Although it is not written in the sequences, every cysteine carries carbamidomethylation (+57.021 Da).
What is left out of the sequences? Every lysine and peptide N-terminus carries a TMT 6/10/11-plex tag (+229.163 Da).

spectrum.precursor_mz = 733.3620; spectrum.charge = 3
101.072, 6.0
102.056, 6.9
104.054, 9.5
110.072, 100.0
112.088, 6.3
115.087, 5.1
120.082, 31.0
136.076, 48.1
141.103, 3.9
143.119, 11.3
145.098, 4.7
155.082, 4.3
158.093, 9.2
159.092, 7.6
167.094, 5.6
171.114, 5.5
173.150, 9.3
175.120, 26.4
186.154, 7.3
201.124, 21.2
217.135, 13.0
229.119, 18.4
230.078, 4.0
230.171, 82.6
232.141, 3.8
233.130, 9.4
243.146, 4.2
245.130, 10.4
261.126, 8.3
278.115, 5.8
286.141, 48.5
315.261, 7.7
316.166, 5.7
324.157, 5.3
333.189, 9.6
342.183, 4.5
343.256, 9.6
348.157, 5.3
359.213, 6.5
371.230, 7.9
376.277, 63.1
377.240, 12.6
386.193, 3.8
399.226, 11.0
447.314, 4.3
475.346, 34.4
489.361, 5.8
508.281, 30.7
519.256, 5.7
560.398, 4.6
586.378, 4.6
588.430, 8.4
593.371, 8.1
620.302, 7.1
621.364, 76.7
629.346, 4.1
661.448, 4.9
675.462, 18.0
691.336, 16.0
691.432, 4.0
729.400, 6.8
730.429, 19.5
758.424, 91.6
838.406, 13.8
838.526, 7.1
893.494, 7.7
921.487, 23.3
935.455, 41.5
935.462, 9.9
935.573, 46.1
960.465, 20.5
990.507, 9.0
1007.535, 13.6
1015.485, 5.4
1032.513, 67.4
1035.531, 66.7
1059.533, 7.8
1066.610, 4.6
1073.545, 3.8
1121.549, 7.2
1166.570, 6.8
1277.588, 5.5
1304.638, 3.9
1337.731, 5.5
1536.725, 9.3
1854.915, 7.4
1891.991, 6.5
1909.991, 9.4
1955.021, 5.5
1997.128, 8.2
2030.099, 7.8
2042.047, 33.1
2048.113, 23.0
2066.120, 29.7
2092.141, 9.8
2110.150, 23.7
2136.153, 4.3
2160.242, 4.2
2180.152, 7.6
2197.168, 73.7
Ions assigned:
y1 +R: 175.120
y2 +G: 232.141
y3 +T: 333.189
y5 +GE: 519.256
y6 +T: 620.302
y7 +A: 691.336
y8 +F: 838.406
y9 +P: 935.455
y10 +P: 1032.513
y12 +NM: 1277.588
b1 +F: 377.240
b2 +M: 508.281
b3 +L: 621.364
b4 +H: 758.424
b5 +Y: 921.487
b6 +N: 1035.531
b7 +M: 1166.570
y1-NH3: 158.093
y3-NH3: 316.166
y10-NH3: 1015.485
a3: 593.371
a4: 730.429
a5: 893.494
a6: 1007.535
PF-CO internal: 217.135
PF internal: 245.130
YN internal: 278.115
PPF internal: 342.183
imm(E): 102.056
imm(M): 104.054
imm(H): 110.072
imm(R-NH3): 112.088
imm(F): 120.082
imm(Y): 136.076
cleaved tag: 230.171
Rank 1: FMLHYNMPPFATGETGR [0.99]
PTMs: only the fixed ones
Chemical formula: C97[13C]4H149N24[15N]O26S2
Explained intensity: 53%
Cleavages seen: 15 of 16
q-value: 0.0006
Protein match: Polyribonucleotide nucleotidyltransferase (pnp, Q0KCT4)
Position in protein: 378-394

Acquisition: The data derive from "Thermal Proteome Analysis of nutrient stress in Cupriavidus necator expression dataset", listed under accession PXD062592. The origin of the sample is Cupriavidus necator H16. The sample: strain: H16; material: cells. Protease used: trypsin. Instrument of acquisition: Q Exactive. Fragment peaks have been charge-reduced to 1+ wherever their charge could be determined.